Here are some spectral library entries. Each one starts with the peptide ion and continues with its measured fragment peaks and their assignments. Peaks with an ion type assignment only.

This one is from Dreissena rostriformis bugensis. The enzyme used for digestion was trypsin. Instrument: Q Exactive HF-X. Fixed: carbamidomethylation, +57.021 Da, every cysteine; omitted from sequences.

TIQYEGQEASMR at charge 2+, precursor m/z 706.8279
101.071 31 Imm-Q
136.075 30 Imm-Y
175.119 50 y1
187.144 100 a2
215.139 35 b2
343.199 15 b3
393.190 12 y3
464.230 19 y4
590.758 35 y10-H2O²⁺
593.269 17 y5
778.354 58 y7
907.397 40 y8
1070.464 62 y9
1180.510 13 y10-H2O
1181.499 16 y10-NH3
1198.513 33 y10
Match confidence: 99%